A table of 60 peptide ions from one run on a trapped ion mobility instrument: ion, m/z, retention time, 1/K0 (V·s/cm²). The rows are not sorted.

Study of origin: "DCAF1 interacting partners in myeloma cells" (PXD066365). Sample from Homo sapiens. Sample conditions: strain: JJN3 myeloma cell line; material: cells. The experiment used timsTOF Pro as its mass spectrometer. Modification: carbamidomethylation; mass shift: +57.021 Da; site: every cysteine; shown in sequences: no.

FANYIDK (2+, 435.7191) RT 44.9 min; 1/K0 = 0.753
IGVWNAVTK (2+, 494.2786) RT 62.4 min; 1/K0 = 0.822
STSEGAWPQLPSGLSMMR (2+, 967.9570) RT 98.0 min; 1/K0 = 1.118
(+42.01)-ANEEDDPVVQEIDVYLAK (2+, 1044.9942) RT 111.6 min; 1/K0 = 1.202
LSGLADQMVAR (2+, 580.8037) RT 59.3 min; 1/K0 = 0.869
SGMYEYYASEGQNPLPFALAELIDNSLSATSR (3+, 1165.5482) RT 118.8 min; 1/K0 = 1.161
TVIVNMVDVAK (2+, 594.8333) RT 73.3 min; 1/K0 = 0.933
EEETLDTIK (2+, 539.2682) RT 45.4 min; 1/K0 = 0.869
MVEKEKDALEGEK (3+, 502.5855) RT 33.6 min; 1/K0 = 0.794
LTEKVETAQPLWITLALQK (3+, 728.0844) RT 97.8 min; 1/K0 = 0.983
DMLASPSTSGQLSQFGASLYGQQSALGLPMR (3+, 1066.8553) RT 107.1 min; 1/K0 = 1.217
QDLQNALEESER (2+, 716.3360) RT 58.9 min; 1/K0 = 0.971
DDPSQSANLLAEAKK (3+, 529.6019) RT 53.6 min; 1/K0 = 0.800
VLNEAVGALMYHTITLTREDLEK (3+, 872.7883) RT 102.8 min; 1/K0 = 1.086
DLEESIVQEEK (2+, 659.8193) RT 67.4 min; 1/K0 = 0.929
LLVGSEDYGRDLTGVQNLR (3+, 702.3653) RT 83.0 min; 1/K0 = 0.913
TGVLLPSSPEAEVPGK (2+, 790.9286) RT 73.2 min; 1/K0 = 1.031
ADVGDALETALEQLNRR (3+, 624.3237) RT 101.5 min; 1/K0 = 0.888
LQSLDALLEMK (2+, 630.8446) RT 95.7 min; 1/K0 = 0.948
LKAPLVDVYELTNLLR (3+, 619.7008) RT 108.6 min; 1/K0 = 0.849
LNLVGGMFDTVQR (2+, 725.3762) RT 92.1 min; 1/K0 = 1.003
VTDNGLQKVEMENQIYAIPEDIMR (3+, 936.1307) RT 99.2 min; 1/K0 = 0.980
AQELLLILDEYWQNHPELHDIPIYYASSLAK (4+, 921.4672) RT 114.6 min; 1/K0 = 0.950
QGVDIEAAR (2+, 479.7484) RT 41.0 min; 1/K0 = 0.792
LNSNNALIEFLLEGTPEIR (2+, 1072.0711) RT 113.3 min; 1/K0 = 1.209
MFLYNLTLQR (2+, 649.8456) RT 92.8 min; 1/K0 = 0.957
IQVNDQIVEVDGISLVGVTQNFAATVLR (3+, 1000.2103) RT 117.0 min; 1/K0 = 1.047
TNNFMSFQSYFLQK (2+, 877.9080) RT 100.2 min; 1/K0 = 1.086
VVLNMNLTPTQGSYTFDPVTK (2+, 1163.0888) RT 96.5 min; 1/K0 = 1.291
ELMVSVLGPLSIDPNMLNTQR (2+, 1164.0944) RT 110.2 min; 1/K0 = 1.274
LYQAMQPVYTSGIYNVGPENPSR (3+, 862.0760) RT 88.8 min; 1/K0 = 0.953
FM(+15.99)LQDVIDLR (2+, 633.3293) RT 100.3 min; 1/K0 = 0.925
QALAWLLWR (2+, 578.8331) RT 103.4 min; 1/K0 = 0.899
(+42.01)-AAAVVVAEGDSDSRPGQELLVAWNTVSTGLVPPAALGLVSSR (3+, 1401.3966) RT 118.8 min; 1/K0 = 1.307
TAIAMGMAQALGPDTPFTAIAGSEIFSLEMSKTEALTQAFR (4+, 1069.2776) RT 118.5 min; 1/K0 = 1.241
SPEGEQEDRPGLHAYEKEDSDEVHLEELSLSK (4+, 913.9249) RT 71.7 min; 1/K0 = 1.026
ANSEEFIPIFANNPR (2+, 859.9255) RT 91.2 min; 1/K0 = 1.046
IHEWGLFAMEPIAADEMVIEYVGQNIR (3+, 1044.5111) RT 118.7 min; 1/K0 = 1.063
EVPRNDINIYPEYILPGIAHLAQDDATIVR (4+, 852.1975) RT 108.1 min; 1/K0 = 1.045
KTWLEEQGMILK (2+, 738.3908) RT 78.0 min; 1/K0 = 1.020
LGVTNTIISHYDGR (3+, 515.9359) RT 65.7 min; 1/K0 = 0.812
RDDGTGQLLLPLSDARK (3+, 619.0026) RT 66.6 min; 1/K0 = 0.906
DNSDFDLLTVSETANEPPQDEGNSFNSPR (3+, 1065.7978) RT 96.5 min; 1/K0 = 1.041
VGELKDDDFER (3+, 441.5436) RT 46.1 min; 1/K0 = 0.753
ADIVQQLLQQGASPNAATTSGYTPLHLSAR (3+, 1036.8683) RT 100.3 min; 1/K0 = 1.029
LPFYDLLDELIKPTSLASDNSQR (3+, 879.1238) RT 113.7 min; 1/K0 = 0.982
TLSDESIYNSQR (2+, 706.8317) RT 50.0 min; 1/K0 = 0.957
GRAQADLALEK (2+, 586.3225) RT 36.0 min; 1/K0 = 0.884
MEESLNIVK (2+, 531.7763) RT 56.9 min; 1/K0 = 0.848
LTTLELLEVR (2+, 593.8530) RT 91.4 min; 1/K0 = 0.896
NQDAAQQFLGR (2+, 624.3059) RT 55.1 min; 1/K0 = 0.892
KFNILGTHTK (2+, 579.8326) RT 38.0 min; 1/K0 = 0.885
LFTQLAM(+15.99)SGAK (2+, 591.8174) RT 80.0 min; 1/K0 = 0.906
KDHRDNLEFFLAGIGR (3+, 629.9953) RT 84.8 min; 1/K0 = 0.840
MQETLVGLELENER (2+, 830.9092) RT 84.4 min; 1/K0 = 1.046
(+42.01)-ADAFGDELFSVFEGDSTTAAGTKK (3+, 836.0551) RT 112.2 min; 1/K0 = 1.059
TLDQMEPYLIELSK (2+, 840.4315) RT 98.9 min; 1/K0 = 1.055
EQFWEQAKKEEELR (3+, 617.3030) RT 61.0 min; 1/K0 = 0.860
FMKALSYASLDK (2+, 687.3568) RT 69.8 min; 1/K0 = 0.980
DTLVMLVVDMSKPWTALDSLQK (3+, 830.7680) RT 117.4 min; 1/K0 = 1.055